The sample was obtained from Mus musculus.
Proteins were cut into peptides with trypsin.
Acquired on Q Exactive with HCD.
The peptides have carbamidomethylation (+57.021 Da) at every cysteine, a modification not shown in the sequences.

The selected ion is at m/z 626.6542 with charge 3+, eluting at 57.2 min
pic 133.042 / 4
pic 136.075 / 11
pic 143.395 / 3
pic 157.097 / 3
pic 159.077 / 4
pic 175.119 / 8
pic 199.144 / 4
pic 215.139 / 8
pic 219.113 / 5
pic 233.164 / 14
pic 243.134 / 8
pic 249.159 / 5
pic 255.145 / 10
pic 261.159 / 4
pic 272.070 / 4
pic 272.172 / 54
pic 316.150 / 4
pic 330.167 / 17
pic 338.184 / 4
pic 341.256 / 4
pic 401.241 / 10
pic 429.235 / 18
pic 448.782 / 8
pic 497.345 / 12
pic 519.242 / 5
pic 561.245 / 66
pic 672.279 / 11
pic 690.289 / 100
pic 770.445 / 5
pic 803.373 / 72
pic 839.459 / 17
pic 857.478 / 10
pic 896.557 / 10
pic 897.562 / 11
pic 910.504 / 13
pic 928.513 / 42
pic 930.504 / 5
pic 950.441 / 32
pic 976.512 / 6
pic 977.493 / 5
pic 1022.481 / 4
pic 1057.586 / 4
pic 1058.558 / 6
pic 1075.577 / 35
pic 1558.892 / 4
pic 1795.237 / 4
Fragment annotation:
* 175.119 = y1 +R
* 272.172 = y2 +P
* 561.245 = y4 +CE
* 690.289 = y5 +E
* 803.373 = y6 +L
* 950.441 = y7 +F
* 341.256 = b3 +KVL
* 497.345 = b5 +GV
* 770.445 = b8 +ESG
* 857.478 = b9 +S
* 429.235 = b9^2
* 928.513 = b10 +A
* 1075.577 = b11 +F
* 255.145 = y2-NH3
* 672.279 = y5-H2O
* 839.459 = b9-H2O
* 910.504 = b10-H2O
* 1058.558 = b11-NH3
* 157.097 = internal GV
* 159.077 = internal SA
* 215.139 = internal LE-CO
* 219.113 = internal AF
* 233.164 = internal FL-CO
* 243.134 = internal LE
* 261.159 = internal FL
* 316.150 = internal VES
* 133.042 = imm C(cam)
Peptide call: KVLGVESGSAFLECEPR
Confidence in the match: almost certain, 99%
Calculated mass: 1876.9353 Da; Share of listed intensity explained: 82%; Protein match: Semaphorin-3B (Sema3b, Q62177); Neutral mass: 1876.941 Da